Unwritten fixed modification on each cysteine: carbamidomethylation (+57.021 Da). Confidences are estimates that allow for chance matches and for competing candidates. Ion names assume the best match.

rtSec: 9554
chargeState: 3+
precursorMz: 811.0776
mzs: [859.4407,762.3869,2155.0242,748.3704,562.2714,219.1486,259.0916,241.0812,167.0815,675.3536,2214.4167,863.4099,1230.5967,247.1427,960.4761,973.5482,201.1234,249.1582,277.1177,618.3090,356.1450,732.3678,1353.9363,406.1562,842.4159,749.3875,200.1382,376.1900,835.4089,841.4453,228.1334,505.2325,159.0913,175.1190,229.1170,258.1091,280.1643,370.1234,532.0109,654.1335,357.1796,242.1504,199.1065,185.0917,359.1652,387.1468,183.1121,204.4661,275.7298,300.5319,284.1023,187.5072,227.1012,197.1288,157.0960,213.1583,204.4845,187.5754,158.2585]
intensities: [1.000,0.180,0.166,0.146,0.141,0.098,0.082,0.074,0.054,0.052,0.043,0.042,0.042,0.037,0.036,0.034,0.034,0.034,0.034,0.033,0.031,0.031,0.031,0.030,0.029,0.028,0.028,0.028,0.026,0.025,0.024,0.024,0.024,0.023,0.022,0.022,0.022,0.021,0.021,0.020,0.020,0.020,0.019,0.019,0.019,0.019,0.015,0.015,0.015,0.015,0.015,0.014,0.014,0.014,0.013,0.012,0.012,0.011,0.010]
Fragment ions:
  175.1190 y1
  562.2714 y4
  675.3536 y5
  762.3869 y6
  859.4407 y7
  1230.5967 y10
  247.1427 b2
  376.1900 b3
  505.2325 b4
  618.3090 b5
  732.3678 b6
  960.4761 b8
  359.1652 y3-NH3
  841.4453 y7-H2O
  842.4159 y7-NH3
  219.1486 a2
  157.0960 internal PS-CO
  167.0815 internal PS-H2O
  183.1121 internal SL-H2O
  185.0917 internal PS
  200.1382 internal IN-CO
  201.1234 internal SL
  228.1334 internal IN
  229.1170 internal ID
  241.0812 internal EE-H2O
  242.1504 internal LQ
  258.1091 internal QE
  259.0916 internal EE
  277.1177 internal FE
  387.1468 internal QEE
  159.0913 Imm-W
Shortlist:
1. VFEEINIDLQEELPSLWNSR, 99%
Modified residues: none
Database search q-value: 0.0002
Observed mass: 2430.211 Da
Order not fixed by the main ion series: V1-F2, I7-D8, L9-Q10, E11-L13, W17-S19

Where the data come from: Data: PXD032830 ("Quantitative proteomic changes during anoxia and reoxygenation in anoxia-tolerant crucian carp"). Experimental condition: organism: Carassius carassius. The enzyme used for digestion was trypsin. What were the spectra measured on? Q Exactive.